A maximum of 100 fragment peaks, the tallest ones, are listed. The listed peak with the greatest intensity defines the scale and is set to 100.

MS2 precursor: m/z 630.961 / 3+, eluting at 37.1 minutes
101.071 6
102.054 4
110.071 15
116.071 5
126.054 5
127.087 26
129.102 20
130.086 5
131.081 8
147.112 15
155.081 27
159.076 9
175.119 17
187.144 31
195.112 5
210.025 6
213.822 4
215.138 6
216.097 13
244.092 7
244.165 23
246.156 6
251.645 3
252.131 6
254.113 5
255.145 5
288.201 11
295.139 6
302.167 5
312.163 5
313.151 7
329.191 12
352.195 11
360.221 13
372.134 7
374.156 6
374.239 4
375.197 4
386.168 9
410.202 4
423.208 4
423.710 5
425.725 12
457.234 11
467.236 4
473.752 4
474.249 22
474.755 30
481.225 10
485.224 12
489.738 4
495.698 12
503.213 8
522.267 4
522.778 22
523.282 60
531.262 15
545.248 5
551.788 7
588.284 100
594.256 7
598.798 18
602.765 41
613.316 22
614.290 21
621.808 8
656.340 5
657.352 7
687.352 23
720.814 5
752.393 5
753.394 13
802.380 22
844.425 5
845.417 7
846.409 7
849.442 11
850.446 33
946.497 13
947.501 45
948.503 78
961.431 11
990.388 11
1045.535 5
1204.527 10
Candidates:
  TLHVHEEDQDVGGNQGR, 99%
Backbone bonds with an ion: 11 of 16
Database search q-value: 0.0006
Protein's organism: Mus musculus
Termini: one end was not made by the enzyme
Ions assigned: imm. Q 101.071; imm. E 102.054; imm. H 110.071; y1 175.119; a2 187.144; b2 215.138; b3 352.195; b7++ 423.710; y4 474.249; b8++ 481.225; y5 531.262; b9++ 545.248; y6 588.284; b10-NH3++ 594.256; b10++ 602.765; y7 687.352; y13++ 720.814; y8 802.380; b7 846.409; b8 961.431; b10 1204.527

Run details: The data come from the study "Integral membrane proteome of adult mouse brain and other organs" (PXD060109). The analysed material came from Mus musculus. Conditions of this sample: genotype: wild type; material: spleen; extract: integral membrane fraction (carbonate-extracted); time: adult. The proteins were cleaved with trypsin.